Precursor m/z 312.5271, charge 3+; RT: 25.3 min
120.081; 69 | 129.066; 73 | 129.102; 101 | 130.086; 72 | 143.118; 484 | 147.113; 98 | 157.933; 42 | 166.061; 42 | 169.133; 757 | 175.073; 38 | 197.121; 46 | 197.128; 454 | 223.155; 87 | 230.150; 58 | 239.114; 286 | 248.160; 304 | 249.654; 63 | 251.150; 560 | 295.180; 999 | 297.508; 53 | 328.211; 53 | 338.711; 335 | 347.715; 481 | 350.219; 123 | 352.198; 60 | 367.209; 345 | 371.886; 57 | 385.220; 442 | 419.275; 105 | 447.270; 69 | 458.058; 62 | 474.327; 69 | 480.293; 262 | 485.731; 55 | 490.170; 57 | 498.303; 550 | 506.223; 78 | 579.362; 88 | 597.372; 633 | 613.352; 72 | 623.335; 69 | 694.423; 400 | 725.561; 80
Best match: AGLPVIHTK
Chance of being right: 99%
PTMs: none; Chemical formula: C43H74N12O11; Precursor error: -0.6 ppm; Matched intensity: 73%; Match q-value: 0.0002; Protein: Cysteine hydrolase (THSYN_20640, A0A2K8UC47); Location: 63-71; Taxon: Candidatus Thiodictyon; Measured neutral mass: 934.559 Da; Order not shown by the fragments: A1-G2
Peaks accounted for:
- 129.066: b2
- 129.102: y1-H2O
- 130.086: y1-NH3
- 147.113: y1
- 169.133: internal PV-CO
- 197.128: internal PV
- 223.155: internal IH-CO
- 230.150: y2-H2O
- 239.114: internal HT
- 248.160: y2
- 249.654: y4 2+
- 251.150: internal IH
- 338.711: y6-H2O 2+
- 347.715: y6 2+
- 350.219: internal VIH
- 352.198: internal IHT
- 367.209: y3-H2O
- 385.220: y3
- 447.270: internal PVIH
- 480.293: y4-H2O
- 498.303: y4
- 579.362: y5-H2O
- 597.372: y5
- 694.423: y6

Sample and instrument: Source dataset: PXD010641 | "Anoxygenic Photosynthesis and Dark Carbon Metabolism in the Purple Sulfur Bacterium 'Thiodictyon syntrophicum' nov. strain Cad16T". Origin (species): Candidatus Thiodictyon syntrophicum str. Cad16. Recorded for this sample: strain: Cad16T; genome: GCA_002813775.1; material: cells from in situ dialysis bag culture; medium: autotrophic Pfennig's medium II; setting: Lake Cadagno chemocline, in situ. Protease used: trypsin. Spectra were acquired by HCD fragmentation; the instrument was Q Exactive.